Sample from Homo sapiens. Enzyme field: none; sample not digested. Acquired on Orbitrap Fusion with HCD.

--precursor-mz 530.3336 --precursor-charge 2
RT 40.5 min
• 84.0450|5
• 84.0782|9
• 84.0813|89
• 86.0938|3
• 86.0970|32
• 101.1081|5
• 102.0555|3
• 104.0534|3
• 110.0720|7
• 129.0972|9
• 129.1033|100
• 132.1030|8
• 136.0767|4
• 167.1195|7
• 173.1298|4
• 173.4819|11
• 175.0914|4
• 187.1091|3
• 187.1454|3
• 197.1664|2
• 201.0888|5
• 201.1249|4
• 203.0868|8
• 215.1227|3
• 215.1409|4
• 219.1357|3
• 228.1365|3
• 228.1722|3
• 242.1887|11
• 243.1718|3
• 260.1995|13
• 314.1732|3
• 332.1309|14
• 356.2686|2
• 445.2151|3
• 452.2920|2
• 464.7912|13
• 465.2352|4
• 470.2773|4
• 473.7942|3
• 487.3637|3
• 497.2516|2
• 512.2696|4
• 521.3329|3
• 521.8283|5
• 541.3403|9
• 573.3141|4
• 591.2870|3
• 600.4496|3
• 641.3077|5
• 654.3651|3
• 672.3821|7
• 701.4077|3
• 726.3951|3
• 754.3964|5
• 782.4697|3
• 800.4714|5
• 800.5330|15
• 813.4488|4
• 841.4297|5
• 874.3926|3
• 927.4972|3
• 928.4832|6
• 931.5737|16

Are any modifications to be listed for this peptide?
Modifications to report: none.

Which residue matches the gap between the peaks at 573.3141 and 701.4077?
The residue mass of lysine (K) is 128.0950, which matches the gap of 128.0936.

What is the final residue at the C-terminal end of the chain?
L/I (leucine or isoleucine).

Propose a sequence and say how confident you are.
KMAEIKVKL (confident)

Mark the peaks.
84.0450 is imm E-H2O, 84.0813 is imm K-NH3, 86.0970 is imm L/I, 101.1081 is a1, 102.0555 is imm E, 104.0534 is imm M, 132.1030 is y1, 242.1887 is y2-H2O, 243.1718 is y2-NH3, 260.1995 is y2, 314.1732 is int. AEI, 332.1309 is int. MAE, 356.2686 is int. KVK, 445.2151 is int. MAEI, 464.7912 is b8^2, 487.3637 is y4, 521.3329 is prec-H2O^2, 521.8283 is prec-NH3^2, 573.3141 is b5, 600.4496 is y5, 701.4077 is b6, 782.4697 is b7-H2O, 800.4714 is b7, 800.5330 is y7, 931.5737 is y8